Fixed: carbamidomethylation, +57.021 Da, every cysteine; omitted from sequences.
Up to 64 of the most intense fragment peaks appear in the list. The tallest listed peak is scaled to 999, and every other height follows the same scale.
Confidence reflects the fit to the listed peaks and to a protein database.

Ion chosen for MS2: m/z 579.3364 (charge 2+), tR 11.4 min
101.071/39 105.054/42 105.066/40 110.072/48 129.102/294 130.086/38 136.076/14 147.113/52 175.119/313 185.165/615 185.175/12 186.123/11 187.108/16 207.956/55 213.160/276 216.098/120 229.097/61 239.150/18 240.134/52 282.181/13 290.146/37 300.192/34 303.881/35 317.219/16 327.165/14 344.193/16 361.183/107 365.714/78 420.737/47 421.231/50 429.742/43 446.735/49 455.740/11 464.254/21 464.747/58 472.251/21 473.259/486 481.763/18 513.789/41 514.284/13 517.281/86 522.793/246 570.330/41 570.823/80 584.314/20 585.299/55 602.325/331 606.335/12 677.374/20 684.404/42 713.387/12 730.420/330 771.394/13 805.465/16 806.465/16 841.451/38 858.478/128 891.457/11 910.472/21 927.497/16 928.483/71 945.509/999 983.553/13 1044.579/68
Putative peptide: IVSQKQIADR
Posterior probability: 0.99
Mods: none
Molecular formula: C49H88N16O16
Intensity explained: 82%
Cleavages seen: 9 of 9
Protein: Ras-related protein Rab-11B (RAB11B, Q15907)
Protein positions: 175-184
Taxon: Homo sapiens
Precursor neutral mass: 1156.658 Da
Residues whose order the peaks leave open: none
Interpreted peaks:
ion	m/z
imm Q	101.071
y1	175.119
a2	185.165
int VS	187.108
b2	213.160
int SQ	216.098
b3-H2O	282.181
y2	290.146
b3	300.192
int SQK	344.193
y3	361.183
y6++	365.714
y7-H2O++	420.737
y7-NH3++	421.231
y7++	429.742
y8-H2O++	464.254
y8-NH3++	464.747
int SQKQ	472.251
y8++	473.259
y9-H2O++	513.789
y9-NH3++	514.284
y9++	522.793
precursor-H2O++	570.330
precursor-NH3++	570.823
y5-H2O	584.314
y5-NH3	585.299
y5	602.325
b6	684.404
y6-NH3	713.387
y6	730.420
y7-NH3	841.451
y7	858.478
y8-H2O	927.497
y8-NH3	928.483
y8	945.509
b9	983.553
y9	1044.579

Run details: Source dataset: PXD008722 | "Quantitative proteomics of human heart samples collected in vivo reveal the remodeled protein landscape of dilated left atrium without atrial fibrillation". In terms of species, the sample is from Homo sapiens. Conditions of this sample: material: right atrium biopsy; clinical group: mitral valve regurgitation; fraction: 6. The digestion used trypsin. Fragmentation was carried out by HCD, with Q Exactive as the instrument.